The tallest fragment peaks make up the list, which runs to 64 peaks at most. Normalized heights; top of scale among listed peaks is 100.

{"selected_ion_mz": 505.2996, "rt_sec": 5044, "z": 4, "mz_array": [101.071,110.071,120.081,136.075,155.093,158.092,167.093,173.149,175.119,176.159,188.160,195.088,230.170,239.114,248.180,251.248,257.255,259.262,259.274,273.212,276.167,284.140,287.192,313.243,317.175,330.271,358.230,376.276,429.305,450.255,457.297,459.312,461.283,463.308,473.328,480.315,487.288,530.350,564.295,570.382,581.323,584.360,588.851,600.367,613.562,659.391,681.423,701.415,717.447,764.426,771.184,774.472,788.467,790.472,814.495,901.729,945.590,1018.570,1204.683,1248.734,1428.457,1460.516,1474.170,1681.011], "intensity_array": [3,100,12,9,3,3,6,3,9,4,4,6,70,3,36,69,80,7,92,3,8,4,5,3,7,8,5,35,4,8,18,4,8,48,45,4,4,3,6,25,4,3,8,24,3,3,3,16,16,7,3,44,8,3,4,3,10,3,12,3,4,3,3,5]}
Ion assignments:
| m/z | ion |
|---|---|
| 376.276 | y1+ +K(tmt) |
| 463.308 | y2+ +S |
| 600.367 | y3+ +H |
| 701.415 | y4+ +T |
| 814.495 | y5+ +L |
| 287.192 | b1+ +(tmt)-G |
| 450.255 | b2+ +Y |
| 564.295 | b3+ +N |
| 461.283 | b4++ +K(tmt) |
| 1204.683 | b6+ +PW |
| 659.391 | b7++ +L |
| 110.071 | Imm-H |
| 136.075 | Imm-Y |
| 230.170 | tag ion |
Leading candidate: (tmt)-GYNK(tmt)PWLTHSK(tmt) (confidence 99%)
Elemental formula: C86[13C]12H151N20[15N]3O22

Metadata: Organism(s): Mytilus galloprovincialis. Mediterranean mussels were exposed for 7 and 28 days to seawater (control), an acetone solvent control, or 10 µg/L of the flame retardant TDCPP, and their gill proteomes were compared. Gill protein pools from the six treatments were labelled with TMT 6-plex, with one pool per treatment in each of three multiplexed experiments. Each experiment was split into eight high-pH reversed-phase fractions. Proteins were digested with trypsin. The mass spectrometer used for acquisition was LTQ Orbitrap Elite.